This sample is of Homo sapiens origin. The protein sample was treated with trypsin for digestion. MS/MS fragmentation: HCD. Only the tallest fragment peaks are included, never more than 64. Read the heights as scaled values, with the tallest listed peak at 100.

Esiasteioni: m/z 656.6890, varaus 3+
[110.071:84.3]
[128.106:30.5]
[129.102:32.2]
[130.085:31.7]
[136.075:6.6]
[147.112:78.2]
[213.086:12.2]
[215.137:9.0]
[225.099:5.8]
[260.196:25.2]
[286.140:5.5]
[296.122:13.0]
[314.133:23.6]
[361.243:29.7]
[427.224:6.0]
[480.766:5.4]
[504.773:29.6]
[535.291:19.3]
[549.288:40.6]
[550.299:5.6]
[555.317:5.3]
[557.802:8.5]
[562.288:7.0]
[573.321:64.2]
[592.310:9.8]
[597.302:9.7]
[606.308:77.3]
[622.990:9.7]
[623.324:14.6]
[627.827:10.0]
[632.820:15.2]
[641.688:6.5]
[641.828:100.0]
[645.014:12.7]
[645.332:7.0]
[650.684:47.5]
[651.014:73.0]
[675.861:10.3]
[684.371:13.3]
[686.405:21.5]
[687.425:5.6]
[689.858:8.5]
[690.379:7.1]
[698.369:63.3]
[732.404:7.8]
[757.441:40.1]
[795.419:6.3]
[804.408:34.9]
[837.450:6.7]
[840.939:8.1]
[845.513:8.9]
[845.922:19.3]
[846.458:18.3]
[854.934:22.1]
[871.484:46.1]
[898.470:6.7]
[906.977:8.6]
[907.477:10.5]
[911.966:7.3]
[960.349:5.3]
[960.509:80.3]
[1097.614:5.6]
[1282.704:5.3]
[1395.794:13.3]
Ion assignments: 147.112 = y1 +K, 260.196 = y2 +L, 361.243 = y3 +T, 573.321 = y5 +PD, 686.405 = y6 +L, 757.441 = y7 +A, 871.484 = y8 +N, 504.773 = y9^2 +H, 562.288 = y10^2 +D, 906.977 = y16^2, 732.404 = b6, 960.509 = b8 +LD, 549.288 = b9^2 +H, 606.308 = b10^2 +N, 641.828 = b11^2 +A, 698.369 = b12^2 +L, 804.408 = b14^2 +PD, 854.934 = b15^2 +T, 129.102 = y1-18, 130.085 = y1-17, 898.470 = y16-17^2, 597.302 = b10-18^2, 632.820 = b11-18^2, 689.858 = b12-17^2, 845.922 = b15-18^2, 128.106 = a1, 215.137 = a2, 650.684 = prec-18^3, 651.014 = prec-17^3, 213.086 = int(PD), 296.122 = int(PDT-18), 314.133 = int(PDT), 110.071 = immonium H, 907.477 = y16^2 isotope
Candidate sequences:
#1 [+42.0106]-LSSRVFLDHNALPDTLK | 99%
Error: -1.2 ppm | Bond coverage: 11 of 16 | Neutral mass: 1967.045 Da